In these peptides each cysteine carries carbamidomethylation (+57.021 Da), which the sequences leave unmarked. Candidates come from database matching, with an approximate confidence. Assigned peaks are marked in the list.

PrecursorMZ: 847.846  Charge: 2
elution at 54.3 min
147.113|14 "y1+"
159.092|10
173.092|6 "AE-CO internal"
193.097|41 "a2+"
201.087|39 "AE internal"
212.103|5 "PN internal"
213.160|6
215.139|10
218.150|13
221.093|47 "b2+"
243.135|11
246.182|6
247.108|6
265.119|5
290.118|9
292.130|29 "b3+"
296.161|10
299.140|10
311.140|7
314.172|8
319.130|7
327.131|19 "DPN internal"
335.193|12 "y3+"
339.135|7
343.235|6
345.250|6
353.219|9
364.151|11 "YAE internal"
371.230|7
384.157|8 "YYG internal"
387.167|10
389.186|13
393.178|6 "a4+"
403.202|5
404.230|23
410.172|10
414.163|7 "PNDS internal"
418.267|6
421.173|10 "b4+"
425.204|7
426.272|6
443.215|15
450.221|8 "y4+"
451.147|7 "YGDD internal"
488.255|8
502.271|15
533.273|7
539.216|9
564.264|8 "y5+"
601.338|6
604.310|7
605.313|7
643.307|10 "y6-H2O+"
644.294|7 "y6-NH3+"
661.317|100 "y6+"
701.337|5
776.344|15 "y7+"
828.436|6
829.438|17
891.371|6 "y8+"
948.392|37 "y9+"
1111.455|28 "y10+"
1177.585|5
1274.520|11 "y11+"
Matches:
1) GYAEYYGDDPNDSTK (99%)
Modifications: none
Molecular formula: C73H99N17O30
Bond coverage: 12 of 14
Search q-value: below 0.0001
From protein: Autotransporter beta-domain protein (HMPREF0397_0488, D5RBA3)
Protein's organism: Fusobacterium nucleatum
Measured neutral mass: 1693.677 Da

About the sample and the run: Taxon: Fusobacterium nucleatum subsp. nucleatum ATCC 23726. The sample: strain: ATCC 23726; material: cells; genome: NZ_CP028109.1. Protease used: trypsin. MS instrument: Orbitrap Fusion | fragmentation: HCD.